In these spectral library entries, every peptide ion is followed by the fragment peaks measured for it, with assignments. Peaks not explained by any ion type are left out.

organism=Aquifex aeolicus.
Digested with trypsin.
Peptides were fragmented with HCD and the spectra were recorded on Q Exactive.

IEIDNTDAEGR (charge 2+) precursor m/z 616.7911
990.45; I=100 <y9>,
243.13; I=95 <b2>,
215.14; I=93 <a2>,
877.36; I=91 <y8>,
762.34; I=43 <y7>,
547.25; I=21 <y5>,
648.30; I=20 <y6>,
432.22; I=20 <y4>,
1119.49; I=18 <y10>,
232.14; I=13 <y2>,
860.34; I=12 <y8-NH3>,
201.09; I=10 <AE internal>,
1101.48; I=9 <y10-H2O>,
361.18; I=8 <y3>,
175.12; I=7 <y1>,
745.31; I=7 <y7-NH3>
Assignment confidence: very strong, 99%

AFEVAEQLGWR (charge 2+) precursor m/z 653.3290
859.44; I=100 <y7>,
191.12; I=78 <a2>,
219.11; I=73 <b2>,
175.12; I=64 <y1>,
958.50; I=63 <y8>,
348.16; I=47 <b3>,
1087.55; I=45 <y9>,
788.41; I=38 <y6>,
418.22; I=35 <y3>
Assignment confidence: strong, 90%

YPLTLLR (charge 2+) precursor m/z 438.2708
615.42; I=100 <y5>,
502.33; I=94 <y4>,
356.74; I=72 <y6^2+>,
712.47; I=60 <y6>,
183.15; I=42 <PL-CO internal>,
175.12; I=25 <y1>,
233.13; I=20 <a2>,
347.73; I=20 <y6-H2O^2+>,
211.14; I=19 <PL internal>,
261.12; I=14 <b2>,
401.29; I=13 <y3>,
215.14; I=11 <LT internal>,
197.13; I=10 <LT-H2O internal>,
288.20; I=8 <y2>,
294.18; I=6 <PLT-H2O internal>,
597.41; I=6 <y5-H2O>,
158.09; I=5 <y1-NH3>,
271.18; I=5 <y2-NH3>,
312.19; I=4 <PLT internal>
Assignment confidence: very strong, 99%

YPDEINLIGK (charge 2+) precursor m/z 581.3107
499.78; I=100 <y9^2+>,
901.50; I=59 <y8>,
204.13; I=53 <y2>,
317.22; I=31 <y3>,
786.47; I=25 <y7>,
998.55; I=23 <y9>,
233.13; I=21 <a2>,
544.35; I=19 <y5>,
657.43; I=17 <y6>
Assignment confidence: very strong, 99%

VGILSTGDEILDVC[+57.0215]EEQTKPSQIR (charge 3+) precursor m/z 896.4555
1153.05; I=100 <y20^2+>,
600.35; I=97 <y5>,
270.18; I=84 <b3>,
1059.01; I=58 <y18^2+>,
1109.54; I=49 <y19^2+>,
851.92; I=47 <y14^2+>,
1209.59; I=31 <y21^2+>,
1375.66; I=29 <y11>,
175.12; I=23 <y1>,
795.38; I=21 <y13^2+>,
355.27; I=19 <a4>,
1702.85; I=19 <y14>,
1589.76; I=19 <y13>,
908.47; I=19 <y15^2+>,
1086.59; I=16 <y9>,
728.44; I=16 <y6>,
1030.50; I=16 <y17^2+>,
737.87; I=15 <y12^2+>,
688.34; I=14 <y11^2+>,
1144.05; I=13 <y20-H2O^2+>,
972.98; I=13 <y16^2+>,
957.55; I=13 <y8>,
284.20; I=13 <GIL internal>,
1215.63; I=12 <y10>,
201.12; I=10 <LS internal>,
383.26; I=10 <b4>
Assignment confidence: very strong, 99%

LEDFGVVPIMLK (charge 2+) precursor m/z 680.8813
601.37; I=100 <y5>,
215.14; I=94 <a2>,
243.13; I=55 <b2>,
856.53; I=54 <y8>,
358.16; I=47 <b3>,
1118.63; I=45 <y10>,
700.44; I=40 <y6>,
1003.61; I=21 <y9>,
342.18; I=21 <PIM internal>,
391.24; I=20 <y3>,
260.20; I=16 <y2>,
419.19; I=15 <DFGV internal>,
197.13; I=15 <VP internal>,
245.08; I=14 <ED internal>,
455.27; I=13 <PIML internal>,
211.14; I=12 <PI internal>,
799.51; I=11 <y7>,
225.12; I=10 <b2-H2O>,
183.15; I=10 <PI-CO internal>,
227.07; I=9 <ED-H2O internal>,
320.12; I=9 <DFG internal>,
1247.67; I=7 <y11>,
245.13; I=6 <IM internal>,
217.14; I=6 <IM-CO internal>,
304.17; I=6 <FGV internal>
Assignment confidence: very strong, 99%